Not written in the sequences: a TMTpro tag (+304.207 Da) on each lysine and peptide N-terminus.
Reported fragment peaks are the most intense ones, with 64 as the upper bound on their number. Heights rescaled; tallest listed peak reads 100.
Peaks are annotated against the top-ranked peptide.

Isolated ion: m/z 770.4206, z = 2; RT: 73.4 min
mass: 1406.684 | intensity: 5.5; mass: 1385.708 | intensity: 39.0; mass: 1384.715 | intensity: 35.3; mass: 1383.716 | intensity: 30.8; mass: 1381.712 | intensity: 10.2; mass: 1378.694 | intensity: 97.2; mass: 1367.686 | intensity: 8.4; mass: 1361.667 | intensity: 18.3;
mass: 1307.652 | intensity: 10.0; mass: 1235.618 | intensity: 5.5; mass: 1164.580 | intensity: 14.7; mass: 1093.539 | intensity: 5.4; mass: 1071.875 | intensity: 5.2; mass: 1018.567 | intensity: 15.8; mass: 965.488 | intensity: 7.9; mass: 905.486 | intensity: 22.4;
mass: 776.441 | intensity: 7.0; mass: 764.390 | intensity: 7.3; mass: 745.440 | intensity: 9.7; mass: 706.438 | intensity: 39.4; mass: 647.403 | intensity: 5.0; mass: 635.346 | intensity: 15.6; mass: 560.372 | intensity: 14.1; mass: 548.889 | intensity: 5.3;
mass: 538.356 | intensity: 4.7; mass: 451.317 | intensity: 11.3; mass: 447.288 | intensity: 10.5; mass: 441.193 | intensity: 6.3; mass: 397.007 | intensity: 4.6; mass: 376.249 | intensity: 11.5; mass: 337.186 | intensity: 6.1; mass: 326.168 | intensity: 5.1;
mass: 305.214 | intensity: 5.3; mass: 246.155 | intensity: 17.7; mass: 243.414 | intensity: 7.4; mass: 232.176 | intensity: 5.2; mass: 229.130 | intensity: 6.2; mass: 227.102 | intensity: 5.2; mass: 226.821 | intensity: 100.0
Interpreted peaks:
| m/z | ion |
|---|---|
| 246.155 | y2 +AR |
| 635.346 | y5 +LFQ[Deamidated] |
| 764.390 | y6 +E |
| 1093.539 | y9 +LSE |
| 1164.580 | y10 +A |
| 376.249 | b1 +A |
| 447.288 | b2 +A |
| 560.372 | b3 +L |
| 647.403 | b4 +S |
| 776.441 | b5 +E |
| 905.486 | b6 +E |
| 1018.567 | b7 +L |
| 229.130 | y2-17 |
| 305.214 | cleaved tag |
Peptide: AALSEELFQ[Deamidated]AR - secure
Monoisotopic mass: 1538.8265 Da
Bonds covered: 8 of 10
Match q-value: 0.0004
Protein: Large ribosomal subunit protein uL29 (rpmC, Q6MJ22)
Residues: 19-29
Order not fixed by the main ion series: F8-Q9, A10-R11

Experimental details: Digestion: trypsin. The mass spectrometer used for acquisition was Orbitrap Fusion Lumos.